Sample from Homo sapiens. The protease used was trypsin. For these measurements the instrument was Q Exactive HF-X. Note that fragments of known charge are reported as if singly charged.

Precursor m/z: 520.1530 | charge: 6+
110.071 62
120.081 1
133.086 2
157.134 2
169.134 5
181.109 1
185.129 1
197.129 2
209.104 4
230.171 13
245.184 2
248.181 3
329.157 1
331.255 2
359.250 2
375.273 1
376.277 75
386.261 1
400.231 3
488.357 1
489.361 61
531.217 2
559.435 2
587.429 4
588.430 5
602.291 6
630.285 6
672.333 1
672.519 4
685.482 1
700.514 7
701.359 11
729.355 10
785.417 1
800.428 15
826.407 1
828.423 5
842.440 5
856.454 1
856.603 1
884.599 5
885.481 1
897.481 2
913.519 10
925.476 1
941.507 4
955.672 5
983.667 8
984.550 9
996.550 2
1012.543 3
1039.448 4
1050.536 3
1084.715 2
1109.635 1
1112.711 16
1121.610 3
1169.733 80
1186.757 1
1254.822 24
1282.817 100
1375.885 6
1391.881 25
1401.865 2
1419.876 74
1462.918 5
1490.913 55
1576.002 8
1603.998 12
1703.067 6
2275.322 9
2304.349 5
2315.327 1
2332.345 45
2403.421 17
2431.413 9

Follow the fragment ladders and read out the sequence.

Precursor (6+) at m/z 520.1530: neutral mass 3114.874 Da.

The y-ion series, read from the C-terminus, with a start of 19.018 (water plus a proton):
y1 376.277: +357.259 = K(+229.16)
y2 489.361: +113.084 = L/I
y3 588.430: +99.069 = V
y4 685.482: +97.052 = P
Gap from the last y ion to MH+: 2430.40 = residues left unassigned

Take a proton (1.007) as the start and read the b series from the N-terminus:
b1 587.429: +586.422 = K(+229.16) with the terminal +229.16
b2 700.514: +113.085 = L/I
b4 884.599: +184.085 = maybe P + S; order not shown
b5 983.667: +99.068 = V
b6 1112.711: +129.044 = E
b7 1169.733: +57.022 = G
b8 1282.817: +113.084 = L/I
b9 1419.876: +137.059 = H
b10 1490.913: +71.037 = A
b11 1603.998: +113.085 = L/I
b12 1703.067: +99.069 = V
b 2275.322: +572.255 = residues left unassigned
b 2332.345: +57.023 = G
b 2431.413: +99.068 = V

The steps fix [+229.1629]-K[+229.1629]L(184.085 Da)VEGLHALV(572.255 Da)GVPVLK[+229.1629], where a mass stands for residues that they leave open. L = Leu or Ile.

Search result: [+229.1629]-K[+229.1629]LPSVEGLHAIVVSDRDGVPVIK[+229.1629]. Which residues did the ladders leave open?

PS weighs 184.085, for the gap of 184.085.
VSDRD weighs 572.255, for the gap of 572.255.
The peptide's calculated mass is 3114.874 Da.

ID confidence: 98%
Fragment matches: 110.071 (imm(H)), 157.134 (int(AI-CO)), 169.134 (int(VP-CO)), 181.109 (int(HA-CO)), 185.129 (int(AI)), 197.129 (int(VP)), 209.104 (int(HA)), 230.171 (cleaved tag), 245.184 (y2^2), 329.157 (int(RDG)), 359.250 (y1-NH3), 376.277 (y1), 489.361 (y2), 559.435 (a1), 587.429 (b1), 588.430 (y3), 672.519 (a2), 685.482 (y4), 700.514 (b2), 856.603 (a4), 884.599 (b4), 955.672 (a5), 983.667 (b5), 1084.715 (a6), 1112.711 (b6), 1169.733 (b7), 1254.822 (a8), 1282.817 (b8), 1391.881 (a9), 1401.865 (b9-H2O), 1419.876 (b9), 1462.918 (a10), 1490.913 (b10), 1576.002 (a11), 1603.998 (b11), 1703.067 (b12), 2275.322 (b17), 2304.349 (a18), 2315.327 (b18-NH3), 2332.345 (b18), 2403.421 (a19), 2431.413 (b19)